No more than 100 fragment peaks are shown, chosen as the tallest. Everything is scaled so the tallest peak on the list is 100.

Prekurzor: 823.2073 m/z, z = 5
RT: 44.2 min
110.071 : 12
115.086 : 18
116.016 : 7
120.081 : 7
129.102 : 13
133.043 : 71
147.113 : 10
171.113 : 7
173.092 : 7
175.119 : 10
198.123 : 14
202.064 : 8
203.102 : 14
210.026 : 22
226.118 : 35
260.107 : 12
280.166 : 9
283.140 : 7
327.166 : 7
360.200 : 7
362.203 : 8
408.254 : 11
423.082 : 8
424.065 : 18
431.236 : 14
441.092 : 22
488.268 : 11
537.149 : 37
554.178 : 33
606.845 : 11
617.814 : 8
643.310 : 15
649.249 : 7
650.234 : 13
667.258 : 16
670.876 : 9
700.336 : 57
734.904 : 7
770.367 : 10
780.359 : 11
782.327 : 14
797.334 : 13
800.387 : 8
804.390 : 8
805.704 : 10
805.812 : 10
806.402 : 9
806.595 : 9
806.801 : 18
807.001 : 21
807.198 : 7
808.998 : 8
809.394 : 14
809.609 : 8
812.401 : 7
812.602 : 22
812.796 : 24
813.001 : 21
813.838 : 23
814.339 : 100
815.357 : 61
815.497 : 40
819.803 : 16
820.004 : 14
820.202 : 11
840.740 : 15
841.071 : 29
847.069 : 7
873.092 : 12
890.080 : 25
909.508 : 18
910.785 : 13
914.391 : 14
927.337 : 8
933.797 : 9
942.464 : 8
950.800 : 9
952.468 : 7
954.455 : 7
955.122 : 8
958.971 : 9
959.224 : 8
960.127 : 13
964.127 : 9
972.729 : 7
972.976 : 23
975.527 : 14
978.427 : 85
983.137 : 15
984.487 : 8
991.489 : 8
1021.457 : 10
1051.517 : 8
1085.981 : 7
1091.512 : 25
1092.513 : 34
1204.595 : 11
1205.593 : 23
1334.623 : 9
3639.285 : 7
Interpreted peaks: 147.113 y(1), 362.203 y(4), 815.497 y(8), 408.254 y(8) 2+, 975.527 y(9), 488.268 y(9) 2+, 617.814 y(11) 2+, 984.487 y(17) 2+, 226.118 b(2), 283.140 b(3), 606.845 b(11) 2+, 670.876 b(12) 2+, 734.904 b(13) 2+, 847.069 b(21) 3+, 1334.623 b(22) 2+, 890.080 b(22) 3+, 960.127 b(24) 3+, 129.102 y(1)-H2O, 173.092 y(4)-NH3 2+, 806.402 b(14)-NH3 2+, 198.123 a(2), 819.803 precursor-NH3 5+, 110.071 immonium H, 133.043 immonium C(cam), 820.004 precursor-NH3 5+ iso1, 820.202 precursor-NH3 5+ iso2
Assignment: PQGPQQRPPLLQQC(cam)C(cam)NELHQEEPLC(cam)VC(cam)PTLK(me)GASK
Certainty: 0.35
Could also be: none in contention

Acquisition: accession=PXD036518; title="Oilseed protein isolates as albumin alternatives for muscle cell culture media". Sample details: organism: Brassica napus; material: rapeseed protein isolate; extract: alkaline extraction, acid precipitation, soluble at pH 7.2, ultrafiltration 3 kDa. The digesting enzyme was trypsin. Precursors were fragmented using HCD; instrument: Orbitrap Exploris 480.